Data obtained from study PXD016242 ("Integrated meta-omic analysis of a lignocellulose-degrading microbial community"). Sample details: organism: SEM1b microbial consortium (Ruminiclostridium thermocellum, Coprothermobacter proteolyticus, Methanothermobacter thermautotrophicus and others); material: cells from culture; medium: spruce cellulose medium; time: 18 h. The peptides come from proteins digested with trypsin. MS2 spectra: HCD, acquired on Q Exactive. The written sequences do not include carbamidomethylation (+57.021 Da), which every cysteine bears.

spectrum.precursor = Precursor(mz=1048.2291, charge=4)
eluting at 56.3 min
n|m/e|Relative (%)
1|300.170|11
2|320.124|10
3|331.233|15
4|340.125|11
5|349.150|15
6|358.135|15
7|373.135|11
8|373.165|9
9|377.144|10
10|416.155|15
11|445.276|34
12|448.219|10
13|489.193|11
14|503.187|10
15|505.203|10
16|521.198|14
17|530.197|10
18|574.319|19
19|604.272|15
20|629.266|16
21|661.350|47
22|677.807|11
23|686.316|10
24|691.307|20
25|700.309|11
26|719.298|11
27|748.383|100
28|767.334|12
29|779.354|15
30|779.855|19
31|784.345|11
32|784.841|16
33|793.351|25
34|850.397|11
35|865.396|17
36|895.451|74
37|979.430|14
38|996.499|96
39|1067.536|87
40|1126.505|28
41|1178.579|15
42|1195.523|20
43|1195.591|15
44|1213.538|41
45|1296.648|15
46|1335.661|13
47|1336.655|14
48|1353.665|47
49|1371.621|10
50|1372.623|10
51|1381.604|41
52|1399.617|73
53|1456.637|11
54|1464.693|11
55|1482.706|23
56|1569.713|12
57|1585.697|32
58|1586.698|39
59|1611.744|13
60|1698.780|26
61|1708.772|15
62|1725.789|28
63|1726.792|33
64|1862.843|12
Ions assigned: 331.233 y3 +ALK | 445.276 y4 +N | 574.319 y5 +E | 661.350 y6 +S | 748.383 y7 +S | 895.451 y8 +F | 996.499 y9 +T | 1067.536 y10 +A | 1195.591 y11 +Q | 1296.648 y12 +T | 1353.665 y13 +G | 1482.706 y14 +E | 1611.744 y15 +E | 1725.789 y16 +N | 416.155 b3 +NDW | 530.197 b4 +N | 629.266 b5 +V | 865.396 b7 +VH | 979.430 b8 +N | 1126.505 b9 +F | 1213.538 b10 +S | 1399.617 b11 +W | 700.309 b11++ | 1585.697 b12 +W | 793.351 b12++ | 1698.780 b13 +I | 1335.661 y13-H2O | 1464.693 y14-H2O | 1708.772 y16-NH3 | 1195.523 b10-H2O | 1381.604 b11-H2O | 691.307 b11-H2O++ | 784.345 b12-H2O++ | 784.841 b12-NH3++ | 1371.621 a11 | 300.170 internal WI | 320.124 internal GDF | 349.150 internal NFS | 373.135 internal NEE | 373.165 internal WW | 377.144 internal GGDF | 448.219 internal QATF | 1336.655 y13-H2O isotope | 1372.623 a11 isotope | 1586.698 b12 isotope | 1726.792 y16 isotope
Call: NDWNVVHNFSWWIYGAGGDFVNEEGTQATFSSENALK
Conf.: 99%
Mods: none
Calculated monoisotopic mass: 4188.8878 Da
Precursor error: -0.1 ppm
Matched intensity: 85%
Bond coverage: 24 of 36
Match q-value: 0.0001
Precursor neutral mass: 4188.887 Da